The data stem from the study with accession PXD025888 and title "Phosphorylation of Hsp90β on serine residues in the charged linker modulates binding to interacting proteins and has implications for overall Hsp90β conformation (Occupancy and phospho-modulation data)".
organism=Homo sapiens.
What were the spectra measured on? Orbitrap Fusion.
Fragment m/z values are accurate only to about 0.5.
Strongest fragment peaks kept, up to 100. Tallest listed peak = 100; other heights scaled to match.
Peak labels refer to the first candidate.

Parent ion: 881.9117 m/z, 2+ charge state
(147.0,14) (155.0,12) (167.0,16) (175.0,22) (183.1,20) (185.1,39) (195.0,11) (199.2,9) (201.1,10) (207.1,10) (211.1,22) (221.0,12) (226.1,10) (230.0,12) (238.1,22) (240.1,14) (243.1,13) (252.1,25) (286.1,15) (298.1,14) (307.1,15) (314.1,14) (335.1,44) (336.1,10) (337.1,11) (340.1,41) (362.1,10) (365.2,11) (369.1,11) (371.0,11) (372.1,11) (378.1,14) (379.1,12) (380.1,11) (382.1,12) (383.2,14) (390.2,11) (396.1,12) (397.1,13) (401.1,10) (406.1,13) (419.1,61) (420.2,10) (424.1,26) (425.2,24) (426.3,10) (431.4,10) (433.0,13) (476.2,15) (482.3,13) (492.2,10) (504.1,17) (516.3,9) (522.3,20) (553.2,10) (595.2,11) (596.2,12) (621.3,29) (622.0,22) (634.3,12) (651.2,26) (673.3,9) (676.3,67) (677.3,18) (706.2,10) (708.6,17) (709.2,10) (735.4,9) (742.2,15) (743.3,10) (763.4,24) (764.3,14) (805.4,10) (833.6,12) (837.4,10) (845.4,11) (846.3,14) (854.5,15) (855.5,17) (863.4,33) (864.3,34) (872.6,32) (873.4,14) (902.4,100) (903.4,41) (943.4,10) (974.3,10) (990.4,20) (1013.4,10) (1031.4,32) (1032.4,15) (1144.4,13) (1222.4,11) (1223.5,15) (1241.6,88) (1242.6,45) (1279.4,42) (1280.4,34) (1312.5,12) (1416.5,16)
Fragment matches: y1 at 155.0, y2 at 252.1, b5-98 at 424.1, b4-18 at 433.0, b5-18 at 504.1, y10(2+) at 516.3, y5 at 522.3, y12(2+) at 621.3, b7-98 at 634.3, y7 at 676.3, y7+i at 677.3, b8-98 at 763.4, b8-98+i at 764.3, y8 at 805.4, prec-18(2+) at 872.6, y9 at 902.4, y9+i at 903.4, y10-18 at 1013.4, y10 at 1031.4, y10+i at 1032.4, y11 at 1144.4, y12 at 1241.6, y12+i at 1242.6, b13 at 1312.5
Sequence: EGS(ph)PAPLEPEPGAAQPK(+8)
Match confidence: near certain
Modified residues: phosphorylation on S3 and a heavy SILAC label on K17 | Formula: C67[13C]6H116N17[15N]2O29P | Precursor mass error: +1.3 ppm | Bond coverage: 10 of 16 | Species: Homo sapiens | Measured neutral mass: 1761.809 Da | Order taken from the database: E1-A5, P11-G12, A14-Q15